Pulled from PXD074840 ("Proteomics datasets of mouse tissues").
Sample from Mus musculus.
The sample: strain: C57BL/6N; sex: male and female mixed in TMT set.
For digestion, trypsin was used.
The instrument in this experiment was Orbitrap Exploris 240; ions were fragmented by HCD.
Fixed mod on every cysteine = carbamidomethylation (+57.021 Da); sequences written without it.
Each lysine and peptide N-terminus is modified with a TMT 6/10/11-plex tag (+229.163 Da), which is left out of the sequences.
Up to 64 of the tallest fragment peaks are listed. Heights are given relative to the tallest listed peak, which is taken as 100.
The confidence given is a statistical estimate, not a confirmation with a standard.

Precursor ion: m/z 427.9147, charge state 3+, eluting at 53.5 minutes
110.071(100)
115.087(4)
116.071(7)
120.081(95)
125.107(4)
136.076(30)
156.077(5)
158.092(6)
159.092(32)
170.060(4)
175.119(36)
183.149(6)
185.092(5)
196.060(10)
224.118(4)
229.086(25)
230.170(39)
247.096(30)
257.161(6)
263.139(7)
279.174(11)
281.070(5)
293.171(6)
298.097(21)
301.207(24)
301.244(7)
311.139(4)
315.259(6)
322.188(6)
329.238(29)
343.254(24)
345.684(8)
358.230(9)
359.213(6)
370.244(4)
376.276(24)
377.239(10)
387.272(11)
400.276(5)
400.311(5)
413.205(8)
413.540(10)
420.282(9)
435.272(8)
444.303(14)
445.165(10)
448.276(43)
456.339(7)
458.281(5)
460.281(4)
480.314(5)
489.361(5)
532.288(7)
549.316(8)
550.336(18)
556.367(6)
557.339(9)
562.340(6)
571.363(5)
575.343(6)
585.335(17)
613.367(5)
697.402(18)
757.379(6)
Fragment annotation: {"110.071": "imm(H)", "120.081": "imm(F)", "136.076": "imm(Y)", "158.092": "y1-NH3", "175.119": "y1", "230.170": "intact tag", "257.161": "y2-NH3", "293.171": "b3 2+", "301.207": "b1", "311.139": "internal FY", "370.244": "y3-NH3", "387.272": "y3", "420.282": "a2", "448.276": "b2", "550.336": "y4", "557.339": "a3", "585.335": "b3", "697.402": "y5"}
Rank 1: AFHFYLVR - 99%
Precursor error: -0.8 ppm | Backbone bonds with an ion: 6 of 7 | Measured neutral mass: 1280.722 Da